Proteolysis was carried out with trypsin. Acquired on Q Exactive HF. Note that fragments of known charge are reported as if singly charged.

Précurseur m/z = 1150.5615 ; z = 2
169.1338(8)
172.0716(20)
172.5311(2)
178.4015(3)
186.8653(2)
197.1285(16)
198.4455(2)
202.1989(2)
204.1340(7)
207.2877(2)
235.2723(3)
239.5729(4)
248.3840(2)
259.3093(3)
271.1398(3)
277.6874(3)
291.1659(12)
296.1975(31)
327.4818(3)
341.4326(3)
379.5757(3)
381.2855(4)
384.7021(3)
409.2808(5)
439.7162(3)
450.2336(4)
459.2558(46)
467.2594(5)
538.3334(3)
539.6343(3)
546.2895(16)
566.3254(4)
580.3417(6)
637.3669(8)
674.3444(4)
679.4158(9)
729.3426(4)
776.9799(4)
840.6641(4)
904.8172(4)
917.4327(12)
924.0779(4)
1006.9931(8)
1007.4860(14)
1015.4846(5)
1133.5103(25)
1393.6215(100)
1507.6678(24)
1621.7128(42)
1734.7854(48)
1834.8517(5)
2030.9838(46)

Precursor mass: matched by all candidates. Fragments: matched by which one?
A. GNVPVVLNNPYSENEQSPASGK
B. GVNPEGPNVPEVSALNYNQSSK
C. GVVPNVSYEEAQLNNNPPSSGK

A fits best. b and y ions matched in the spectrum: 17 for A, 2 for B and 6 for C.

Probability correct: 99%
Peak identities: 204.1340 y2, 291.1659 y3, 459.2558 y5, 546.2895 y6, 674.3444 y7, 917.4327 y9, 1133.5103 y11, 1393.6215 y13, 1507.6678 y14, 1621.7128 y15, 1734.7854 y16, 1015.4846 y19^2+, 172.0716 b2, 271.1398 b3, 467.2594 b5, 566.3254 b6, 679.4158 b7, 1006.9931 y19-NH3^2+, 450.2336 b5-NH3, 538.3334 a6, 169.1338 internal VP-CO, 197.1285 internal VP, 296.1975 internal VPV, 409.2808 internal PVVL, 637.3669 internal PVVLNN, 1007.4860 y19-NH3^2+ isotope